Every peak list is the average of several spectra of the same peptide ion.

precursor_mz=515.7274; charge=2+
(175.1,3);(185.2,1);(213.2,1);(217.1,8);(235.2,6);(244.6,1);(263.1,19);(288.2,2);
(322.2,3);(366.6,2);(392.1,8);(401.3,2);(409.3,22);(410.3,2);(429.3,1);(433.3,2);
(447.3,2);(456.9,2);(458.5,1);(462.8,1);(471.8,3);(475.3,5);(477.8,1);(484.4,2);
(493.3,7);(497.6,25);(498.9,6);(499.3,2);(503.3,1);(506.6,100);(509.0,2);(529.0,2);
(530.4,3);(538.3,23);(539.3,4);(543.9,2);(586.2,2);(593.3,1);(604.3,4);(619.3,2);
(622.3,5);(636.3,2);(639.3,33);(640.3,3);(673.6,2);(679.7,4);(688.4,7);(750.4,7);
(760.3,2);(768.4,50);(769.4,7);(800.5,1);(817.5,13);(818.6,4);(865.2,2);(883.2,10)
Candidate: FDETESFR [99%]
PTMs: none
Chemical formula: C45H63N11O17
Bonds covered: 6 of 7
From protein: Pof6 interactor protein 1 (sip1, O42998)
Position in protein: 279-286
Fragment annotation: [(175.1, "y(1)"), (235.2, "a(2)"), (263.1, "b(2)"), (322.2, "y(2)"), (392.1, "b(3)"), (409.3, "y(3)"), (410.3, "y(3) M+1"), (475.3, "b(4)-18"), (493.3, "b(4)"), (506.6, "p-18^2"), (538.3, "y(4)"), (539.3, "y(4) M+1"), (604.3, "b(5)-18"), (639.3, "y(5)"), (640.3, "y(5) M+1"), (750.4, "y(6)-18"), (768.4, "y(6)"), (769.4, "y(6) M+1")]

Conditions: This sample is of Schizosaccharomyces pombe origin. Spectra were acquired by CID fragmentation. Fragment masses are of low resolution, good to about 0.5 m/z.